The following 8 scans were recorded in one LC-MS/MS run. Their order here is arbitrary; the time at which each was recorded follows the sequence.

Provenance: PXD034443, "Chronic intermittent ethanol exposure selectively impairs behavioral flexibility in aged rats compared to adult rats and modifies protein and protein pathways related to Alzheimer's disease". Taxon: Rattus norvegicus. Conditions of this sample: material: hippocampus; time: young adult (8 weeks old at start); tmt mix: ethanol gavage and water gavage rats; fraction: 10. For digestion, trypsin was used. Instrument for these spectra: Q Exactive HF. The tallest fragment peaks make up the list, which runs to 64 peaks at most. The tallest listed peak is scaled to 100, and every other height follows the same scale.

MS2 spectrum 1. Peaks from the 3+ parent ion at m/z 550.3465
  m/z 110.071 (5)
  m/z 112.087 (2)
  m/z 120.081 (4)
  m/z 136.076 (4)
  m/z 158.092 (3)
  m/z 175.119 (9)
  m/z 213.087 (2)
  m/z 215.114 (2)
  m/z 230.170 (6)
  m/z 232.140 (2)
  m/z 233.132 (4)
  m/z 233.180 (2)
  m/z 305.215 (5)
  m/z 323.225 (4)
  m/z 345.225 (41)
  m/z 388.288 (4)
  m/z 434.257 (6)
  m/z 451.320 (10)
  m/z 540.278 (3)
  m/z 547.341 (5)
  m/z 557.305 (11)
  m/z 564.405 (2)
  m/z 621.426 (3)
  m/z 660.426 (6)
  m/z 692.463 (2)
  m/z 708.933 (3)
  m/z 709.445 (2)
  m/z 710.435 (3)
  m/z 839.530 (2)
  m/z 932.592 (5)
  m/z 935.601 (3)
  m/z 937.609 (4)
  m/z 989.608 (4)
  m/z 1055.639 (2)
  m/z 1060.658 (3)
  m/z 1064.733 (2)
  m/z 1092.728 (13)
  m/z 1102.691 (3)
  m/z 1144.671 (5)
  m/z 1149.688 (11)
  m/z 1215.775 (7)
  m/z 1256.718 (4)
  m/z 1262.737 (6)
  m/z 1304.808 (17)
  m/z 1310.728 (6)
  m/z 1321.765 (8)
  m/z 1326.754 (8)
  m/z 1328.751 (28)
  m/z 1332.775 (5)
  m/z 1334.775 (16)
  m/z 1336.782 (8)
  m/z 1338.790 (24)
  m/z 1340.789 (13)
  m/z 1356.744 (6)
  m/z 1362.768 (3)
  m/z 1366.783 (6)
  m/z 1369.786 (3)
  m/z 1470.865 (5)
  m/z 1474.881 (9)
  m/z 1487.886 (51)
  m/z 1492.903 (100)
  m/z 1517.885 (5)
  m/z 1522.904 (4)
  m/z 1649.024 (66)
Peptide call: [TMTpro]-ELLK[TMTpro]PDLGR
Match confidence: 99%
What each peak is: y1 = 175.119; y2 = 232.140; y3 = 345.225; y5 = 557.305; y6 = 989.608; y7 = 1102.691; y8 = 1215.775; b1 = 434.257; b2 = 547.341; b3 = 660.426; b4 = 1092.728; b6 = 1304.808; b7^2+ = 709.445; y1-17 = 158.092; y2-17 = 215.114; y5-17 = 540.278; a4 = 1064.733; parent = 1649.024; imm(R-17) = 112.087; tag ion = 305.215
RT (min): 59.5

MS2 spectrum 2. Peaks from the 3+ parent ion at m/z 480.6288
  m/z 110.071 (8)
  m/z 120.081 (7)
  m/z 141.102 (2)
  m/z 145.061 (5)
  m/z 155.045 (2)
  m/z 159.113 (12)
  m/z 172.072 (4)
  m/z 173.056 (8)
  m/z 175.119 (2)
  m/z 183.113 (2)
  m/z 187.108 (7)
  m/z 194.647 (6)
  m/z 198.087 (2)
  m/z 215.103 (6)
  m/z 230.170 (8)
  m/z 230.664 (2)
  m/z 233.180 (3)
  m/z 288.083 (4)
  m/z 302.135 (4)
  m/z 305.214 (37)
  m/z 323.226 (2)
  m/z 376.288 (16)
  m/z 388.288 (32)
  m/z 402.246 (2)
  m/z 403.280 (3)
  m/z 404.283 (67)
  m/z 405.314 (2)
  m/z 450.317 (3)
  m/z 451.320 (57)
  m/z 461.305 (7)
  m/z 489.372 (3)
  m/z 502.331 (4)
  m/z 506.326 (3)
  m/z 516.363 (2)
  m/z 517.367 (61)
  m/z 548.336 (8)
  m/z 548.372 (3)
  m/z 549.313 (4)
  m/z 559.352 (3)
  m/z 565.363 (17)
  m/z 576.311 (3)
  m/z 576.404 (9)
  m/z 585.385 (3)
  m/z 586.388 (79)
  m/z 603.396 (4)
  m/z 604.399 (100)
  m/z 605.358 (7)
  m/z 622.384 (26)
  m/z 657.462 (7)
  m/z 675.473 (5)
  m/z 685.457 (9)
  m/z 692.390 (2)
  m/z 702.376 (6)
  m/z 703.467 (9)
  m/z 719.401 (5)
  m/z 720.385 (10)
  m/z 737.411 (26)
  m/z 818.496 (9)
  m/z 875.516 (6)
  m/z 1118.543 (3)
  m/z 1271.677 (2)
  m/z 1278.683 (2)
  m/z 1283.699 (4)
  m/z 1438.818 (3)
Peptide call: [TMTpro]-VLSVDGNK[TMTpro]
Match confidence: 99%
What each peak is: y1 = 451.320; y2 = 565.363; y3 = 622.384; y4 = 737.411; b1 = 404.283; b2 = 517.367; b3 = 604.399; b4 = 703.467; b5 = 818.496; b6 = 875.516; y2-17 = 548.336; y3-17 = 605.358; y4-18 = 719.401; y4-17 = 720.385; b3-18 = 586.388; b4-18 = 685.457; a1 = 376.288; a2 = 489.372; a3 = 576.404; a4 = 675.473; int(DG-28) = 145.061; int(SV-28) = 159.113; int(GN) = 172.072; int(DG) = 173.056; int(SV) = 187.108; int(VD) = 215.103; int(SVD) = 302.135; tag ion = 305.214
RT (min): 57.8

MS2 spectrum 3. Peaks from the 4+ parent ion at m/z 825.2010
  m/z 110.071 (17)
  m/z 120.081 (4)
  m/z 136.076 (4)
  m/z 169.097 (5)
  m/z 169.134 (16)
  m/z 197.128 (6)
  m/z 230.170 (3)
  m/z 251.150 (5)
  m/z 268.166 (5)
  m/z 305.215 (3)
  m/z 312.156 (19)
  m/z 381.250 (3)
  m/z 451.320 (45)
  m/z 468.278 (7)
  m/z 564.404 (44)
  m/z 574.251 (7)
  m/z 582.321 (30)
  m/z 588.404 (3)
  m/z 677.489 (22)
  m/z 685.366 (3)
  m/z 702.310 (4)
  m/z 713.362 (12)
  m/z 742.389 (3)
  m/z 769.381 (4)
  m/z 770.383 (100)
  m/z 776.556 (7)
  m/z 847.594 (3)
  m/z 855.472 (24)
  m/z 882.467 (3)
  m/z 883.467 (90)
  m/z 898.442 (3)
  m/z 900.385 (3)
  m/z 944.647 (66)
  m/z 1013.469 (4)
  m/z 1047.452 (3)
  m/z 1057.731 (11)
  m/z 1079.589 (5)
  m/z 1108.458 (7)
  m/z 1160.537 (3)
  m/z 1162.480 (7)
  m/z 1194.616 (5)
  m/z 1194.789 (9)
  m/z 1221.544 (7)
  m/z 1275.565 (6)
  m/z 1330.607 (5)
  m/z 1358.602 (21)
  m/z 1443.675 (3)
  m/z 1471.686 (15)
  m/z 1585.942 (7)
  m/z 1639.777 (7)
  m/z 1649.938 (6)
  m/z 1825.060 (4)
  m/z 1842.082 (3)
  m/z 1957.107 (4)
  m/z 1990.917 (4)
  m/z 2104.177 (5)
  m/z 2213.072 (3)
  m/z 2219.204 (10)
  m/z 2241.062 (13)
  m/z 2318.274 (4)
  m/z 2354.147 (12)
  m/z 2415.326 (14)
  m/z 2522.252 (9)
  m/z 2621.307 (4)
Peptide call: [TMTpro]-YNMGLPVDFDQYNELHLPAVILK[TMTpro]
Match confidence: 99%
What each peak is: y1 = 451.320; y2 = 564.404; y3 = 677.489; y4 = 776.556; y5 = 847.594; y6 = 944.647; y7 = 1057.731; y8 = 1194.789; y13 = 1842.082; y14 = 1957.107; y15 = 2104.177; y16 = 2219.204; y17 = 2318.274; y18 = 2415.326; b1 = 468.278; b2 = 582.321; b3 = 713.362; b4 = 770.383; b5 = 883.467; b7 = 1079.589; b8 = 1194.616; b14 = 1990.917; b16 = 2241.062; b17 = 2354.147; b19 = 2522.252; b20 = 2621.307; y13-17 = 1825.060; a3 = 685.366; a4 = 742.389; a5 = 855.472; a16 = 2213.072; int(PA) = 169.097; int(PV-28) = 169.134; int(PV) = 197.128; int(LH) = 251.150; int(GLP) = 268.166; int(PVD) = 312.156; int(LPAV) = 381.250; int(PVDFD) = 574.251; int(PVDFDQ) = 702.310; imm(H) = 110.071; imm(F) = 120.081; imm(Y) = 136.076; tag ion = 305.215
RT (min): 99.7

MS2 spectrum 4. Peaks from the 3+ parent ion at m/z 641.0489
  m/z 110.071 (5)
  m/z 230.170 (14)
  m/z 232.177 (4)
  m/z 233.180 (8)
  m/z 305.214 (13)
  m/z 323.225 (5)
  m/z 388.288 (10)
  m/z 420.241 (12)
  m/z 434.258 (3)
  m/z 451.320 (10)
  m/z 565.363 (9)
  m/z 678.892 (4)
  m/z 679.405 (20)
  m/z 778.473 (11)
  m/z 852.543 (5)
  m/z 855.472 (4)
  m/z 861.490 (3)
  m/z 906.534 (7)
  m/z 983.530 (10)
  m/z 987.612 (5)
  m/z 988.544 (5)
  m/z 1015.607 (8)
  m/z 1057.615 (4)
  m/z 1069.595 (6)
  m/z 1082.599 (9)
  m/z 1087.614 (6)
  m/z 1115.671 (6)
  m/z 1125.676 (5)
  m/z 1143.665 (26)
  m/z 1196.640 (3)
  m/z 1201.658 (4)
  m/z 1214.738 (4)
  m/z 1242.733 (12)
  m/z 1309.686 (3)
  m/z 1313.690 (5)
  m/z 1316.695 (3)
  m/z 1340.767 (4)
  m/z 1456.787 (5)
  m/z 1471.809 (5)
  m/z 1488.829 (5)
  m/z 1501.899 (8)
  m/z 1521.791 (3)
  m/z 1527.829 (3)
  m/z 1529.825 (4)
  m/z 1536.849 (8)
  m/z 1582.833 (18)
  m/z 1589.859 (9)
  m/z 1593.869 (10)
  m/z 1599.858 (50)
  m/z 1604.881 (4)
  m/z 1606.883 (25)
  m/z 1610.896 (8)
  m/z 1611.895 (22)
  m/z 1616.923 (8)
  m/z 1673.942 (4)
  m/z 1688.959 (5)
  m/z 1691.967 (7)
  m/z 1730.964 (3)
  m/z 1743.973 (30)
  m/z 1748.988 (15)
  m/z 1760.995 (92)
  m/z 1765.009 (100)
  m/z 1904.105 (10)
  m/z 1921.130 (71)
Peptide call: [TMTpro]-DK[TMTpro]YQVNNK[TMTpro]
Match confidence: 99%
What each peak is: y1 = 451.320; y2 = 565.363; y3 = 679.405; y4 = 778.473; y5 = 906.534; y6 = 1069.595; y7 = 1501.899; b1 = 420.241; b2 = 852.543; b3 = 1015.607; b4 = 1143.665; b5 = 1242.733; b6^2+ = 678.892; a3 = 987.612; a4 = 1115.671; a5 = 1214.738; parent = 1921.130; tag ion = 305.214
RT (min): 38.3

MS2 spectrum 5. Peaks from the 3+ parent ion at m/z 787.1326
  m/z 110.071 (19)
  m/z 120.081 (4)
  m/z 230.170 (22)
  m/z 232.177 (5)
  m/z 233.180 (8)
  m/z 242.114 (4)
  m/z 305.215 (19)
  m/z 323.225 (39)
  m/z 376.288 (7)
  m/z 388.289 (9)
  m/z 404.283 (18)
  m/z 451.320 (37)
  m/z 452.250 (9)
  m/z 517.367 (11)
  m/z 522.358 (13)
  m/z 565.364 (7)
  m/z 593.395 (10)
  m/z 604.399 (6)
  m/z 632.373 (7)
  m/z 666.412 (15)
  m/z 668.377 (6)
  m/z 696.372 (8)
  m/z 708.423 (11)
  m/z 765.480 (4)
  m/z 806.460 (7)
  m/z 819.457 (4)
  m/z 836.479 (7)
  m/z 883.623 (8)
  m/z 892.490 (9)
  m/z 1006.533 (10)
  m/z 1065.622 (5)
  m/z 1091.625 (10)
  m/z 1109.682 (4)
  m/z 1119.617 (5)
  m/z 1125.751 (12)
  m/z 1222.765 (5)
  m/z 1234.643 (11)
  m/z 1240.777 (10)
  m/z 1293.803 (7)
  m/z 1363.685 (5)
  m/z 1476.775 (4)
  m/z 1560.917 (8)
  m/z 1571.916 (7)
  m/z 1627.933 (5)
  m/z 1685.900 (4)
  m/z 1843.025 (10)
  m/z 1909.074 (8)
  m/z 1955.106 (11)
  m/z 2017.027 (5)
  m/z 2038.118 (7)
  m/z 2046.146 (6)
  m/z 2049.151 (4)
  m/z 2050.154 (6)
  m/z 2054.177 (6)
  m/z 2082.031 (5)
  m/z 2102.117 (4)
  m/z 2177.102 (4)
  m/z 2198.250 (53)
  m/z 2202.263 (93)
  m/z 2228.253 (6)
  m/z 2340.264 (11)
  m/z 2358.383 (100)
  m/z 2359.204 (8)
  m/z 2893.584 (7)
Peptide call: [TMTpro]-VLSQC[Carbamidomethyl]NIDELK[TMTpro]K[TMTpro]
Match confidence: 99%
What each peak is: y1 = 451.320; y2 = 883.623; y4 = 1125.751; y5 = 1240.777; y8 = 1627.933; y10 = 1843.025; b1 = 404.283; b2 = 517.367; b3 = 604.399; b5 = 892.490; b6 = 1006.533; b7 = 1119.617; b8 = 1234.643; b9 = 1363.685; b10 = 1476.775; b11 = 1909.074; y5-18 = 1222.765; a1 = 376.288; a7 = 1091.625; tag ion = 305.215
RT (min): 66.5

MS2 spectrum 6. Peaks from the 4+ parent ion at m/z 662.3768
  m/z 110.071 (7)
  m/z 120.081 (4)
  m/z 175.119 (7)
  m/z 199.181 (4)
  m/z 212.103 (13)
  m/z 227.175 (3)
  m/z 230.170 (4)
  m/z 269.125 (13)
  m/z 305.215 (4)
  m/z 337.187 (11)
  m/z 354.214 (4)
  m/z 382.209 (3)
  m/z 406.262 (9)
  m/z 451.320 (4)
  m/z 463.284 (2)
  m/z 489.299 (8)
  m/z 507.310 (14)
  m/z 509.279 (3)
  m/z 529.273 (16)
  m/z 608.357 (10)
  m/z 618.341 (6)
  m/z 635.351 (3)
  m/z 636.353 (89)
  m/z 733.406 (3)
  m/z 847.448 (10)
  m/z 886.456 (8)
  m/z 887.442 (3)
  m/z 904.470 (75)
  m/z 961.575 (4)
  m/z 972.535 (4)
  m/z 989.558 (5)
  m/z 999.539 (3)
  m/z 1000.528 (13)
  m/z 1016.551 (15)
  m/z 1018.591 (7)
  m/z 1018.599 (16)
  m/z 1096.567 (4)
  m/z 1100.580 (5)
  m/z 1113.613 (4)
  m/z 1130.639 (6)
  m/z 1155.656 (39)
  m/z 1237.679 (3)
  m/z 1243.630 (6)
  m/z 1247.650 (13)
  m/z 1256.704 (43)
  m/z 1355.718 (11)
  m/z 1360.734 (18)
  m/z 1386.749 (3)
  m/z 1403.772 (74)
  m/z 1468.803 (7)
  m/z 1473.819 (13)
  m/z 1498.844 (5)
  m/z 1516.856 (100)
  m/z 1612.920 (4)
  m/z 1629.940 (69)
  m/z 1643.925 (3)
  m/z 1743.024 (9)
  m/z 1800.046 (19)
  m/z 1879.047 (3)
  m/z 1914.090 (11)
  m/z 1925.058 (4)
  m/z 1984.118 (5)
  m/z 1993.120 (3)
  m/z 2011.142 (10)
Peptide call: [TMTpro]-TTEPNGLILFTHGK[TMTpro]PQER
Match confidence: 99%
What each peak is: y1 = 175.119; y4 = 529.273; y5 = 961.575; y6 = 1018.599; y7 = 1155.656; y8 = 1256.704; y9 = 1403.772; y10 = 1516.856; y11 = 1629.940; y12 = 1743.024; y13 = 1800.046; y14 = 1914.090; y15 = 2011.142; b1 = 406.262; b2 = 507.310; b3 = 636.353; b4 = 733.406; b5 = 847.448; b6 = 904.470; b8 = 1130.639; y9-17 = 1386.749; y10-18 = 1498.844; y11-17 = 1612.920; y15-18 = 1993.120; b2-18 = 489.299; b3-18 = 618.341; b6-18 = 886.456; b6-17 = 887.442; b7-18 = 999.539; b7-17 = 1000.528; b8-17 = 1113.613; b11-18 = 1473.819; a3 = 608.357; int(LI-28) = 199.181; int(PN) = 212.103; int(LI) = 227.175; int(PNG) = 269.125; int(PNGL) = 382.209; imm(H) = 110.071; imm(F) = 120.081; tag ion = 305.215
RT (min): 60.1

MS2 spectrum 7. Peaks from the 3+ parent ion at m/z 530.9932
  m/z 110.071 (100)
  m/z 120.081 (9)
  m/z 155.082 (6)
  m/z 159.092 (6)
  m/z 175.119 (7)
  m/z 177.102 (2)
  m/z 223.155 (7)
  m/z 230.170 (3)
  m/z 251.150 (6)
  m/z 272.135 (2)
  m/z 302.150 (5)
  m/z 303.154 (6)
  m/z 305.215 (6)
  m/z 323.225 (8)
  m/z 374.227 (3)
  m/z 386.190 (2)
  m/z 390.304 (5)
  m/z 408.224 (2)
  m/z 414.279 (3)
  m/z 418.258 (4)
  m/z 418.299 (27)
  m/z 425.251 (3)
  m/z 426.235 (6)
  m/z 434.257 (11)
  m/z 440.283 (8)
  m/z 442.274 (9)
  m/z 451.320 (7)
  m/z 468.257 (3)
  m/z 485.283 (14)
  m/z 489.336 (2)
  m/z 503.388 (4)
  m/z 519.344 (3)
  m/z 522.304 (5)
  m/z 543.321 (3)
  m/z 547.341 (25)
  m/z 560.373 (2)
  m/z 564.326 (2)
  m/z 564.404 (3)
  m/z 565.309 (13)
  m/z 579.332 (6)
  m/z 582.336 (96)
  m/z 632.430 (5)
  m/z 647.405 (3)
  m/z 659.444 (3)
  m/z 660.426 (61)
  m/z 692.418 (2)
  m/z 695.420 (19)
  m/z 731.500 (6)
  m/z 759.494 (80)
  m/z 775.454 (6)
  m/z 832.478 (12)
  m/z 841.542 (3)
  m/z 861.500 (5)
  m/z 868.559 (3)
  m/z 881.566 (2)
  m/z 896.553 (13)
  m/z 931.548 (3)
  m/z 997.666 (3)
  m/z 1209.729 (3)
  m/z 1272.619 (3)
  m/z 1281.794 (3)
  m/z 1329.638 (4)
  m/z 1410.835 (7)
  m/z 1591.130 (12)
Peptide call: [TMTpro]-ELLVHLPPVNR
Match confidence: 99%
What each peak is: y1 = 175.119; y4 = 485.283; y5 = 582.336; y6 = 695.420; y7 = 832.478; y8 = 931.548; b1 = 434.257; b2 = 547.341; b3 = 660.426; b4 = 759.494; b5 = 896.553; y2-17 = 272.135; y4-17 = 468.257; y5-17 = 565.309; a2 = 519.344; a3 = 632.430; a4 = 731.500; a5 = 868.559; int(HL-28) = 223.155; int(HL) = 251.150; int(PPVN) = 408.224; imm(H) = 110.071; tag ion = 305.215
RT (min): 68.3

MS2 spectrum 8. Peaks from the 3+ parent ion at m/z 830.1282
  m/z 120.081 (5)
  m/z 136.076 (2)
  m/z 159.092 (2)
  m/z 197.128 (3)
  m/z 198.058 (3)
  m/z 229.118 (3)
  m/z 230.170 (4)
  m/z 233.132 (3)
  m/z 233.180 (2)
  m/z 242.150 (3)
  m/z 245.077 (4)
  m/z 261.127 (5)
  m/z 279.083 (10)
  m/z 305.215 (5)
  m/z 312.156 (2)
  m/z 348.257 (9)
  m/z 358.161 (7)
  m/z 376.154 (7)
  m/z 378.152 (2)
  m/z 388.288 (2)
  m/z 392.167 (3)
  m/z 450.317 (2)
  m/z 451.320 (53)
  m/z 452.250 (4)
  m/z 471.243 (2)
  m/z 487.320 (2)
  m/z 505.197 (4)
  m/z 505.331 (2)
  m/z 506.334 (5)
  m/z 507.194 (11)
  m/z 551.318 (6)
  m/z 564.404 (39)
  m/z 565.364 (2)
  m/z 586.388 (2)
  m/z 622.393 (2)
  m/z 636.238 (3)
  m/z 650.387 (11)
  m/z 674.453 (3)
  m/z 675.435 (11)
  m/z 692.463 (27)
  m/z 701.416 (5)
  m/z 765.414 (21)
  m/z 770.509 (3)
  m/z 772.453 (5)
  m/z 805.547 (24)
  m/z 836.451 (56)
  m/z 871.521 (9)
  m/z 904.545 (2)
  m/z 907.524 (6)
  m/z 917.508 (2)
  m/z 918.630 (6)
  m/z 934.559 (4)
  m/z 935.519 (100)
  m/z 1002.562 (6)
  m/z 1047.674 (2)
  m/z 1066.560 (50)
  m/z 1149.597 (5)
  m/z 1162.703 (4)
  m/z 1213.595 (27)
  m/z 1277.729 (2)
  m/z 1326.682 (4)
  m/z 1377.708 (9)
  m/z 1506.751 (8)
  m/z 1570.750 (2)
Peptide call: [TMTpro]-M[Oxidation]VVDAVMM[Oxidation]LDELLQLK[TMTpro]
Match confidence: 98%
What each peak is: y1 = 451.320; y2 = 564.404; y3 = 692.463; y4 = 805.547; y5 = 918.630; y6 = 1047.674; y7 = 1162.703; b1 = 452.250; b2 = 551.318; b3 = 650.387; b4 = 765.414; b5 = 836.451; b6 = 935.519; b7 = 1066.560; b8 = 1213.595; b9 = 1326.682; b11 = 1570.750; y3-18 = 674.453; y3-17 = 675.435; b2-64 = 487.320; b3-64 = 586.388; b4-64 = 701.416; b5-64 = 772.453; b6-64 = 871.521; b6-18 = 917.508; b7-64 = 1002.562; b8-64 = 1149.597; b10-64 = 1377.708; b11-64 = 1506.751; a3 = 622.393; a6 = 907.524; int(LD) = 229.118; int(M[Oxidation]L-28) = 233.132; int(LQ) = 242.150; int(DE) = 245.077; int(M[Oxidation]L) = 261.127; int(MM[Oxidation]) = 279.083; int(LDE) = 358.161; int(M[Oxidation]LD) = 376.154; int(VMM[Oxidation]) = 378.152; int(MM[Oxidation]L) = 392.167; int(LDEL) = 471.243; int(M[Oxidation]LDE) = 505.197; int(MM[Oxidation]LD) = 507.194; tag ion = 305.215
RT (min): 106.2